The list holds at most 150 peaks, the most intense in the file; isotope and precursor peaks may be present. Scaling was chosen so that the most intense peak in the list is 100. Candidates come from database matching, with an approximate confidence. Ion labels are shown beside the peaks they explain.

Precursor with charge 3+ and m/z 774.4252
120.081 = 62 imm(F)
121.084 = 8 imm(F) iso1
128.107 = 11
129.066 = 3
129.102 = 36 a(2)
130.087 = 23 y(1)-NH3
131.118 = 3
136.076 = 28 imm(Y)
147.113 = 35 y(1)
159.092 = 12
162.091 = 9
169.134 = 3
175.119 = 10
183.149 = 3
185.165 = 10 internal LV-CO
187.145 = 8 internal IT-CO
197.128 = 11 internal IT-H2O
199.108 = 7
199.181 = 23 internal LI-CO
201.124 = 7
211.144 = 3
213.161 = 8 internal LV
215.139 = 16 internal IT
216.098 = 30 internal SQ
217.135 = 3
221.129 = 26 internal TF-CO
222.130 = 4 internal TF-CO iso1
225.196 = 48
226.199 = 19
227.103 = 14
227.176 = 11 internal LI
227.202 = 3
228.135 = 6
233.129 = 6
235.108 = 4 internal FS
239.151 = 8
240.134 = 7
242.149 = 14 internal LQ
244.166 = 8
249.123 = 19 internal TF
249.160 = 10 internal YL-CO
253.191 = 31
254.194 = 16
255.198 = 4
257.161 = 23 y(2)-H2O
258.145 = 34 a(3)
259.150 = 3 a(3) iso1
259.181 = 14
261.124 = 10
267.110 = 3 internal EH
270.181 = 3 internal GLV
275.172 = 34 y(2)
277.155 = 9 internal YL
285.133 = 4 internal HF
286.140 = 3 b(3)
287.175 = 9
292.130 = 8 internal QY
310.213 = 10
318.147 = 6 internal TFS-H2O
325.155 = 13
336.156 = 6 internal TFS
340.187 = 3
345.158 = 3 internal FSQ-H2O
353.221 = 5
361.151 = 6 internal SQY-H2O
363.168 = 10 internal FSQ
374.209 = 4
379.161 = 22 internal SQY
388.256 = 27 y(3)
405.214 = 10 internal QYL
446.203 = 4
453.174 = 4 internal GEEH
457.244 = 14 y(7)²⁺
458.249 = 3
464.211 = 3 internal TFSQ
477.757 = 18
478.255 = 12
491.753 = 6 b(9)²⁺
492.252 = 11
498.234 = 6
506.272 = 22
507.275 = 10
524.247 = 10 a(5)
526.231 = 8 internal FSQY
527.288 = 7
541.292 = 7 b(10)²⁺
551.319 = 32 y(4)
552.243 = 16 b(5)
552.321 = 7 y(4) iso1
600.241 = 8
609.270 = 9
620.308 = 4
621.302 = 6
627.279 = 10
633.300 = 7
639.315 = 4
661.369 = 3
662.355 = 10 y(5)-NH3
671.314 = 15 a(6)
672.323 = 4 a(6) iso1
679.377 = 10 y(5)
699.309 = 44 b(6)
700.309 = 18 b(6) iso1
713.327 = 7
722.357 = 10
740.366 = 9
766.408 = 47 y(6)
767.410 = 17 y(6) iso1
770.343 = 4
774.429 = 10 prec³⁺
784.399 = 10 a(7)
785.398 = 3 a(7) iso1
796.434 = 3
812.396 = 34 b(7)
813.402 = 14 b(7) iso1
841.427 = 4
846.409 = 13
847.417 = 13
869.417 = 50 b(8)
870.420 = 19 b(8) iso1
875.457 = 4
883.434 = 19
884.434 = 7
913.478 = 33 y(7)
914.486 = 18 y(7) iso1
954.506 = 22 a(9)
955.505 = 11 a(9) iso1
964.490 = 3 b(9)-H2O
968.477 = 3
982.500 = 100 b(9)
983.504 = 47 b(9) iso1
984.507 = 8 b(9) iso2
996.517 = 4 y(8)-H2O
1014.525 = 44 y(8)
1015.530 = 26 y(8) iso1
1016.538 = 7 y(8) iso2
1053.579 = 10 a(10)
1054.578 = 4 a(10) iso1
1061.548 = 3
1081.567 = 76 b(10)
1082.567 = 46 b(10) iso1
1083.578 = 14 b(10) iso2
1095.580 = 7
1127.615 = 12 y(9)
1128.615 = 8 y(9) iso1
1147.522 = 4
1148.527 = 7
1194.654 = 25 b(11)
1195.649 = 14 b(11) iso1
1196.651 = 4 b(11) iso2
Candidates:
1) VGEEHFIGLVLITFSQYLQK (0.99)
Share of listed intensity explained: 73%
Cleavages seen: 16 of 19
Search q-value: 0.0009
Observed mass: 2320.254 Da
Cleavage: one end was not made by the enzyme

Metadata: Peptides were generated by digestion with trypsin. Which instrument and fragmentation? Q Exactive and HCD.